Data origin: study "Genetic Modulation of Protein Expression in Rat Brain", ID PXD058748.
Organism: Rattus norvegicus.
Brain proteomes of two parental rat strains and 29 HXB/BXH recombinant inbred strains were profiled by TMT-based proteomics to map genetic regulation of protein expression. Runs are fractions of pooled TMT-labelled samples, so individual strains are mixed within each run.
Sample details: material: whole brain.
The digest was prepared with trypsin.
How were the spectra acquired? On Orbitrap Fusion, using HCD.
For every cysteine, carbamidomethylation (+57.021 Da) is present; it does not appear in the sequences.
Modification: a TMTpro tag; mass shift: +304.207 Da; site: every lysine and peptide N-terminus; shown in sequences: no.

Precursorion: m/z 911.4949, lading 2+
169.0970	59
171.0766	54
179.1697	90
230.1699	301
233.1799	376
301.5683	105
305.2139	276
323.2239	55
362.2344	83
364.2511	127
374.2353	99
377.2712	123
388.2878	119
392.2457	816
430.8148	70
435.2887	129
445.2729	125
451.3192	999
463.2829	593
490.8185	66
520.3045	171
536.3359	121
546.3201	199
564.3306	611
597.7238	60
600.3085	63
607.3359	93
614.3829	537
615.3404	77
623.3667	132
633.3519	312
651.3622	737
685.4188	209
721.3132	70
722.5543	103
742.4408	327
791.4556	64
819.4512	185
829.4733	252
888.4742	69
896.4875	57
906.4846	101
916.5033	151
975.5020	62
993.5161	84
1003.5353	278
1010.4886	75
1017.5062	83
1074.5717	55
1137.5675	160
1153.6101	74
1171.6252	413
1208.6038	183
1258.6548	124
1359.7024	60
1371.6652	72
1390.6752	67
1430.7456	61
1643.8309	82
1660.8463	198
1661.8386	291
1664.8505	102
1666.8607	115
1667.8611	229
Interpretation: SATSPASSSGAYK
Certainty: 0.99
PTMs: only the fixed ones; Chemical formula: C66[13C]14H130N16[15N]4O27; Precursor mass error: -0.7 ppm; Matched intensity: 72%; Cleavages seen: 12 of 12; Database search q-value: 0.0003; Precursor neutral mass: 1820.975 Da; Order taken from the database: none
Identified fragments:
169.0970	59 = int PA
171.0766	54 = none
179.1697	90 = none
230.1699	301 = none
233.1799	376 = none
301.5683	105 = none
305.2139	276 = whole tag
323.2239	55 = none
362.2344	83 = none
364.2511	127 = a1+
374.2353	99 = none
377.2712	123 = none
388.2878	119 = none
392.2457	816 = b1+
430.8148	70 = none
435.2887	129 = a2+
445.2729	125 = b2-H2O+
451.3192	999 = y1+
463.2829	593 = b2+
490.8185	66 = none
520.3045	171 = none
536.3359	121 = a3+
546.3201	199 = b3-H2O+
564.3306	611 = b3+
597.7238	60 = none
600.3085	63 = none
607.3359	93 = none
614.3829	537 = y2+
615.3404	77 = none
623.3667	132 = a4+
633.3519	312 = b4-H2O+
651.3622	737 = b4+
685.4188	209 = y3+
721.3132	70 = none
722.5543	103 = none
742.4408	327 = y4+
791.4556	64 = a6+
819.4512	185 = b6+
829.4733	252 = y5+
888.4742	69 = b7-H2O+
896.4875	57 = none
906.4846	101 = b7+
916.5033	151 = y6+
975.5020	62 = b8-H2O+
993.5161	84 = b8+
1003.5353	278 = y7+
1010.4886	75 = none
1017.5062	83 = none
1074.5717	55 = y8+
1137.5675	160 = b10+
1153.6101	74 = y9-H2O+
1171.6252	413 = y9+
1208.6038	183 = b11+
1258.6548	124 = y10+
1359.7024	60 = y11+
1371.6652	72 = b12+
1390.6752	67 = none
1430.7456	61 = y12+
1643.8309	82 = none
1660.8463	198 = none
1661.8386	291 = none
1664.8505	102 = none
1666.8607	115 = none
1667.8611	229 = none